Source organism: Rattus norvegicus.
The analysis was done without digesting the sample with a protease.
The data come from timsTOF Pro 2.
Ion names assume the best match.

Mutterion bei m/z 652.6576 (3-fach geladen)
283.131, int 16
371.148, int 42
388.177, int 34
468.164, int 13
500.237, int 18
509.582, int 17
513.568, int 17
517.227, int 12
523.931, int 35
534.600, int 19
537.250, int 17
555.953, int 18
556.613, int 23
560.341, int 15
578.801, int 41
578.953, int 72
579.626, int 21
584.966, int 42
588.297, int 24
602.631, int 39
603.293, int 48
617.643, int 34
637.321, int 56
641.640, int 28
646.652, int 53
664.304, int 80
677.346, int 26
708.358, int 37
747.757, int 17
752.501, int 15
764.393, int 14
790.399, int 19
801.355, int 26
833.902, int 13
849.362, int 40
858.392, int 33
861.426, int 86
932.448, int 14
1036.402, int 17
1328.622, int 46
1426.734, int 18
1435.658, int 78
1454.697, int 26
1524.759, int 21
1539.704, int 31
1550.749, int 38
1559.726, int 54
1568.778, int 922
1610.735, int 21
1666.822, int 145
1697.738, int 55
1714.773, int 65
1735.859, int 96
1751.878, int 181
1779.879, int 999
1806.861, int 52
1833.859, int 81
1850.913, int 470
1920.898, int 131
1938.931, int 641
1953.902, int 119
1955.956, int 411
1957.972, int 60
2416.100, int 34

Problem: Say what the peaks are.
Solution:
283.131  internal-PNA
371.148  y4-NH3
388.177  y4
500.237  b9²⁺
637.321  b5
646.652  p-H2O³⁺
677.346  b12²⁺
708.358  b6
801.355  y8
849.362  y16-NH3²⁺
1426.734  a13
1454.697  b13
1550.749  b14-H2O
1559.726  y15-H2O
1568.778  b14
1697.738  y16-NH3
1714.773  y16
1751.878  a16
1779.879  b16
1833.859  b17-NH3
1850.913  b17
1955.956  p

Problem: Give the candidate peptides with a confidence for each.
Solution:
1. IKHEEAPGHRPTTNPNAS | 0.99

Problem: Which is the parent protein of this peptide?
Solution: Cysteine and glycine-rich protein 1 (Csrp1, P47875), residues 90 to 107.

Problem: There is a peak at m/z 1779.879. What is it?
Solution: m/z 1779.879 is labelled b16, which refers to the first 16 residues (IKHEEAPGHRPTTNPN), charge 1+.

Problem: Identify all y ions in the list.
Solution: y4, y8 and y16.